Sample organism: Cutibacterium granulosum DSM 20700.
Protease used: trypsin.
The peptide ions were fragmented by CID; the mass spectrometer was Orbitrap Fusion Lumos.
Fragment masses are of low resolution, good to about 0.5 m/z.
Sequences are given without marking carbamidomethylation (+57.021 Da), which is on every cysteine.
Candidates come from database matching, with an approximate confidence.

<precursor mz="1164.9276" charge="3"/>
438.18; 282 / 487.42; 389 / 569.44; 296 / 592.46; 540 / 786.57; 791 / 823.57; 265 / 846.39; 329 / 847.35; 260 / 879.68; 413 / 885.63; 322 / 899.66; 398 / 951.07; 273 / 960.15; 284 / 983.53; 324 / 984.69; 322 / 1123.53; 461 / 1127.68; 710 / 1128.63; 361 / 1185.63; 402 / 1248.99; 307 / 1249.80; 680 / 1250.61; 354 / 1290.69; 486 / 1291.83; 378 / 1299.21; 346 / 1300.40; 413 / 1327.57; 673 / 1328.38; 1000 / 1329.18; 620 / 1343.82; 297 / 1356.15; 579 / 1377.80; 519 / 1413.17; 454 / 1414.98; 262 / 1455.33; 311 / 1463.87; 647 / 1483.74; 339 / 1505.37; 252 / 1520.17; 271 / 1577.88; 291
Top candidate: TQLLLTAVGVDHPGFVAAMSTTVAEHGGNWLGSR, probability 0.60
Explained peaks: 438.18 = b4-H2O; 569.44 = b5; 786.57 = y15++; 823.57 = b8-NH3; 846.39 = y8; 983.53 = y9; 1123.53 = y22++; 1248.99 = y24++; 1327.57 = y26++; 1343.82 = b27-H2O++